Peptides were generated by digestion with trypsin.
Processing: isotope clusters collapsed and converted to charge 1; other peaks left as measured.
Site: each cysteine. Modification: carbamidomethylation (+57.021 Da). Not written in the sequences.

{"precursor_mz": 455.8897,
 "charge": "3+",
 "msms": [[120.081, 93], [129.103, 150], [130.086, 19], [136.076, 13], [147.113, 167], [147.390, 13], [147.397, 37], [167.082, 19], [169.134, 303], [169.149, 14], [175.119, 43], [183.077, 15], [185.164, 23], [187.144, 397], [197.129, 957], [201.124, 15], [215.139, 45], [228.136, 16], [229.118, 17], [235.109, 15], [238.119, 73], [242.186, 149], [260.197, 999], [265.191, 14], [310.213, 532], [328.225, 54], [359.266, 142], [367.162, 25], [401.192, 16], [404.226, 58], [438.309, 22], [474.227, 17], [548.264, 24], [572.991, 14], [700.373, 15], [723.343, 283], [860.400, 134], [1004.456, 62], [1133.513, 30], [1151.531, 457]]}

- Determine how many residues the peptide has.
  Peptide length = 12 residues.

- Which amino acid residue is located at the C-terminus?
  It is arginine (R).

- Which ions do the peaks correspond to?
  120.081: F immonium
175.119: y1
187.144: a2
197.129: b2-H2O
215.139: b2
404.226: y3
723.343: y6
860.400: y7
1004.456: y9
1133.513: y10-H2O
1151.531: y10

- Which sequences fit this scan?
  TLFGSHFGDQTR
Probability correct: 99%
Other contenders: none in contention

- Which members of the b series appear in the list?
  b2.